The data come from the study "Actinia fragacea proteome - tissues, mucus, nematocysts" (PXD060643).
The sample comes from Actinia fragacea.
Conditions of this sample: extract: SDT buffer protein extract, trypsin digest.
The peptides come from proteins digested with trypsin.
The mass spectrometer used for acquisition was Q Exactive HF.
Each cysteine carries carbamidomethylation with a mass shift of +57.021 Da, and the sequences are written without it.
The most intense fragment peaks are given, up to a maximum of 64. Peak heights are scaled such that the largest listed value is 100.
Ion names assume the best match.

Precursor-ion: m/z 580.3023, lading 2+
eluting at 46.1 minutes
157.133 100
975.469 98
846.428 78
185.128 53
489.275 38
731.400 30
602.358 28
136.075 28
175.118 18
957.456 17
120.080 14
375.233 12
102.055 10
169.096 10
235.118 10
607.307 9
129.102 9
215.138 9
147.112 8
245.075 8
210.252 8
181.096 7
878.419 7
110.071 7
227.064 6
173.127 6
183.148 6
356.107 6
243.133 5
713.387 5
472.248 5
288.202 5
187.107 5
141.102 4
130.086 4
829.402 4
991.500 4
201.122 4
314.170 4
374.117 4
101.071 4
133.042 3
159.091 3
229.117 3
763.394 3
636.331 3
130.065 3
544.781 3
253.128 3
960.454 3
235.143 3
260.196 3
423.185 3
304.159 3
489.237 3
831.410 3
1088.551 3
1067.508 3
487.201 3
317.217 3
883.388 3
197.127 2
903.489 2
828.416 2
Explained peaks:
y1 +R	175.118
y2 +L	288.202
y3 +S	375.233
y4 +N	489.275
y5 +I	602.358
y6 +E	731.400
y7 +D	846.428
y8 +E	975.469
y9 +L	1088.551
y9^2	544.781
b2 +AL	185.128
b3 +E	314.170
y4-NH3	472.248
y6-H2O	713.387
y7-H2O	828.416
y7-NH3	829.402
y8-H2O	957.456
a2	157.133
int. SL-CO	173.127
int. SL	201.122
int. LE-CO	215.138
int. ED-H2O	227.064
int. LE	243.133
int. ED	245.075
int. EDE-H2O	356.107
int. EDE	374.117
int. LEDE	487.201
imm(E)	102.055
Proposed peptide: ALEDEINSLR
Certainty: 99%
Alternatives: none found
Modified residues: none
Error: +1.7 ppm
Backbone bonds with an ion: 9 of 9
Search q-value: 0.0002
Protein match: Major antigen-like (LOC116302483, A0A6P8IMP2)
Location: 1162-1171
Observed mass: 1158.590 Da